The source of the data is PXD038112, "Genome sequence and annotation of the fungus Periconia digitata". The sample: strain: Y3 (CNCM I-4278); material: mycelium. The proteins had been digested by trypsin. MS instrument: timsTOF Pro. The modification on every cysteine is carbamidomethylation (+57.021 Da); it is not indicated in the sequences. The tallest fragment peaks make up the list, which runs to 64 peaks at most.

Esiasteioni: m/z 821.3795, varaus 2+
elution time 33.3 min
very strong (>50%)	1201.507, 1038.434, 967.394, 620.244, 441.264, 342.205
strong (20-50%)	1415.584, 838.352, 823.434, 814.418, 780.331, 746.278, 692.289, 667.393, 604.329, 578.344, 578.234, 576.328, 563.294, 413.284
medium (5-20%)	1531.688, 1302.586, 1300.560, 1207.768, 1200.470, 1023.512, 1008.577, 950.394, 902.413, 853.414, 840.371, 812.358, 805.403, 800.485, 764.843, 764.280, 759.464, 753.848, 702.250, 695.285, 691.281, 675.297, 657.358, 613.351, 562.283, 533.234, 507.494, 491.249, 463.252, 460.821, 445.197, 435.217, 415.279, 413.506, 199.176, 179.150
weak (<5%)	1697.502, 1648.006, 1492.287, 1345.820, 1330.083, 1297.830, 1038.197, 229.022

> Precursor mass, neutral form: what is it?
1640.744 Da, where the mass equals 2 times (m/z − 1.00728).

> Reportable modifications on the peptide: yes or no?
No.

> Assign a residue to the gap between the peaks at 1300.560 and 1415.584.
The match is aspartate (D): gap 115.024, residue mass 115.027.

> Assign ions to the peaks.
620.244 y5
691.281 y6 +A
838.352 y7 +F
967.394 y8 +E
1038.434 y9 +A
1201.507 y10 +Y
1300.560 y11 +V
1415.584 y12 +D
764.843 y13^2+ +L
342.205 b3 +ILD
441.264 b4 +V
604.329 b5 +Y
657.358 b6-H2O
199.176 a2
491.249 int(LDVY)

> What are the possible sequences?
ILDVYAEFANDDEK, 99%

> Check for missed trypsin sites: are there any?
No.